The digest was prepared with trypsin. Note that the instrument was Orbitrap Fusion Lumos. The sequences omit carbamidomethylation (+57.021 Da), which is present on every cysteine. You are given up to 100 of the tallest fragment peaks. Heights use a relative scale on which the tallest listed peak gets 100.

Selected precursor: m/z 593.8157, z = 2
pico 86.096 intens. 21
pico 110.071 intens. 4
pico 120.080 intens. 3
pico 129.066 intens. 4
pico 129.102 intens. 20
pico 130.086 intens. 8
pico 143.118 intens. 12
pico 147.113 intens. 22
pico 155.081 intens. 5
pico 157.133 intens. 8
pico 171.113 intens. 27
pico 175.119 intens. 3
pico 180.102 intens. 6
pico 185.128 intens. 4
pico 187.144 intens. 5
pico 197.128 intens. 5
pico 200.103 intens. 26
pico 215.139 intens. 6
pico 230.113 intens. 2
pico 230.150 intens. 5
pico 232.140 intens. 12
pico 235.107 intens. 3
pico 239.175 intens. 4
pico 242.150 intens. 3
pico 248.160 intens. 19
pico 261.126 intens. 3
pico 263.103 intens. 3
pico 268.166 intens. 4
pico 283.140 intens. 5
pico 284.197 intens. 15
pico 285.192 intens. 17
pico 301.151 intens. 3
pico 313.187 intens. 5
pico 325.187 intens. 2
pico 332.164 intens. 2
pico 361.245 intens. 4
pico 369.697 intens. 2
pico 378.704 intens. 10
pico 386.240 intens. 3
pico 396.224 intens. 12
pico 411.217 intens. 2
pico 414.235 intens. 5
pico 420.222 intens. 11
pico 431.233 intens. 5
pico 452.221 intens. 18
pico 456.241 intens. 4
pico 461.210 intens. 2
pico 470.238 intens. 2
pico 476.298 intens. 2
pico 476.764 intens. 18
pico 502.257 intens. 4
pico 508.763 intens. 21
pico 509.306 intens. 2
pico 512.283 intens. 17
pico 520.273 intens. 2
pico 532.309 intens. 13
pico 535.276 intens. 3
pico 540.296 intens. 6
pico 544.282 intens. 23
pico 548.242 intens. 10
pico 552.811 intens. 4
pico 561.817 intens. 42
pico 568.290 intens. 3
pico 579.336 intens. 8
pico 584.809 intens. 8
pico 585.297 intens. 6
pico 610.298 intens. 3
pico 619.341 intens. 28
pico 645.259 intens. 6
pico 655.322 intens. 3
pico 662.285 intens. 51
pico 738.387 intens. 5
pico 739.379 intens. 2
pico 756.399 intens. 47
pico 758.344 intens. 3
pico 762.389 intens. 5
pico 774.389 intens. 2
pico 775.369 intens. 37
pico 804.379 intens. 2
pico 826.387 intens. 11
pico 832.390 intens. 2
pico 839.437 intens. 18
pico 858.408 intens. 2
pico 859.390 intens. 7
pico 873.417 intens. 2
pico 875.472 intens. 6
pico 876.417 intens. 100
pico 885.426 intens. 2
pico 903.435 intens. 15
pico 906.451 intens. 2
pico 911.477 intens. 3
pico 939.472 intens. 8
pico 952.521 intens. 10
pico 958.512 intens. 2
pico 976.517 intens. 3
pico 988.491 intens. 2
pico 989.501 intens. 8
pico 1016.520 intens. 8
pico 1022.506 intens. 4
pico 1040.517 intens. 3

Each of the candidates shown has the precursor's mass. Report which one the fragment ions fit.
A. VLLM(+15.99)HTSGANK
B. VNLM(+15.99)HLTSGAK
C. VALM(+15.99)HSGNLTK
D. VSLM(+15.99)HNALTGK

Best fit: C
Matched b and y ions: 3 for A, 3 for B, 21 for C and 3 for D.

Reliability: confident, 99%
Fragment annotation:
86.096: imm L/I
110.071: imm H
129.102: y(1)-H2O
130.086: y(1)-NH3
143.118: a(2)
147.113: y(1)
171.113: b(2)
230.150: y(2)-H2O
248.160: y(2)
284.197: b(3)
332.164: int(ALM(+15.99))
361.245: y(3)
369.697: y(7)-H2O 2+
378.704: y(7) 2+
420.222: y(8)-CH4SO 2+
431.233: b(4)
452.221: y(8) 2+
470.238: b(9) 2+
476.764: y(9)-CH4SO 2+
508.763: y(9) 2+
512.283: y(10)-CH4SO 2+
532.309: y(5)
535.276: y(10)-H2O 2+
540.296: a(5)
544.282: y(10) 2+
561.817: precursor-CH4SO 2+
568.290: b(5)
584.809: precursor-H2O 2+
585.297: precursor-NH3 2+
619.341: y(6)
655.322: b(6)
738.387: y(7)-H2O
739.379: y(7)-NH3
756.399: y(7)
762.389: b(8)-CH4SO
826.387: b(8)
839.437: y(8)-CH4SO
875.472: b(9)-CH4SO
885.426: y(8)-H2O
903.435: y(8)
911.477: a(9)
939.472: b(9)
952.521: y(9)-CH4SO
976.517: b(10)-CH4SO
1016.520: y(9)
1022.506: b(10)-H2O
1040.517: b(10)